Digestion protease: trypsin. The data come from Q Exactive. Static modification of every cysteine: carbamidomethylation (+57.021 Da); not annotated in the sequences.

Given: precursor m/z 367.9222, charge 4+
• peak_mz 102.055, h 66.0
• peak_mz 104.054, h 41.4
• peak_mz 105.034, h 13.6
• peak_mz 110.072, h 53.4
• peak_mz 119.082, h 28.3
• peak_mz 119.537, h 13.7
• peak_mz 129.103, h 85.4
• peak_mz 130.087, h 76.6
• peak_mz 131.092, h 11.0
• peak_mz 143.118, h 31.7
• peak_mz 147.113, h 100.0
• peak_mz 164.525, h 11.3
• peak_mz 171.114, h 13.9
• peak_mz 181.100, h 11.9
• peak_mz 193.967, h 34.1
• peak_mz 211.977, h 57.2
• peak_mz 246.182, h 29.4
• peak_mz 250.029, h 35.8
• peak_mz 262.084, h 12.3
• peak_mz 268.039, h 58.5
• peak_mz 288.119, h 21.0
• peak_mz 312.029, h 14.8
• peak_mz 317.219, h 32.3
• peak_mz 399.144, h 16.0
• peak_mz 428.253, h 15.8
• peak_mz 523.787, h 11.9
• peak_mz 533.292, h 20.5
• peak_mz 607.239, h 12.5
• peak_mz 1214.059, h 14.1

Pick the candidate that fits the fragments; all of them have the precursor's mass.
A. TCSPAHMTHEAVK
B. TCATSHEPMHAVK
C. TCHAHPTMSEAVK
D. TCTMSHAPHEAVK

TCHAHPTMSEAVK (C).

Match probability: 99%
Fragment ions: 147.113 is y1+, 246.182 is y2+, 317.219 is y3+, 533.292 is y5+, 262.084 is b2+, 399.144 is b3+, 607.239 is b5+, 129.103 is y1-H2O+, 130.087 is y1-NH3+, 428.253 is y4-H2O+, 143.118 is int(AV-CO), 171.114 is int(AV), 288.119 is int(SEA), 102.055 is imm E, 104.054 is imm M, 110.072 is imm H, 131.092 is y1-NH3+ 13C